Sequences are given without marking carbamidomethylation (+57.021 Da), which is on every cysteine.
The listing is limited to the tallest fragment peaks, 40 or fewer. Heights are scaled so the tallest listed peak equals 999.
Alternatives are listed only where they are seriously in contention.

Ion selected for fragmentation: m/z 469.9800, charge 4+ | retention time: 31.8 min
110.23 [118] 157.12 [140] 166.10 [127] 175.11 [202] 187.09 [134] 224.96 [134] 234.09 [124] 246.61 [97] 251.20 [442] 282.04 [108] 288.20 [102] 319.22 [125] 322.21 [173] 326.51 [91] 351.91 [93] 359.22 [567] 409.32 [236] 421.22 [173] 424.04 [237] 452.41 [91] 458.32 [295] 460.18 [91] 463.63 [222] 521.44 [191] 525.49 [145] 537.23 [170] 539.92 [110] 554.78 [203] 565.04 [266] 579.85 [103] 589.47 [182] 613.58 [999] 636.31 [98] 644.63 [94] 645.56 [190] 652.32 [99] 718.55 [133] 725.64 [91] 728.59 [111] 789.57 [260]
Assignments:
y1 +R: 175.11
y2 +I: 288.20
y3 +A: 359.22
y4 +V: 458.32
y5 +M: 589.47
y6 +E: 718.55
y7 +A: 789.57
y9++ +DH: 521.44
y10++ +S: 565.04
y11++ +P: 613.58
b2 +IH: 251.20
b3 +A: 322.21
b5 +TN: 537.23
b6 +D: 652.32
y1-H2O: 157.12
imm H: 110.23
Best match: IHATNDPSDHAEMVAIR, very high, 99%
PTMs: none
Calculated mass: 1875.8897 Da
Bond coverage: 13 of 16
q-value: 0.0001

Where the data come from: The biological material was derived from Methylorubrum extorquens PA1. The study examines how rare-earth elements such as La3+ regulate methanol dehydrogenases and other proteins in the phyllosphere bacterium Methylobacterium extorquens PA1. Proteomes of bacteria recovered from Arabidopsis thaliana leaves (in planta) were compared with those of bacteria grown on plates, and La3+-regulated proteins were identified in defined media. Sample details: strain: PA1; material: bacterial cells. The protein sample was treated with trypsin for digestion. How were the spectra acquired? On Orbitrap Fusion, using HCD. Expect fragment mass errors of up to 0.5 m/z.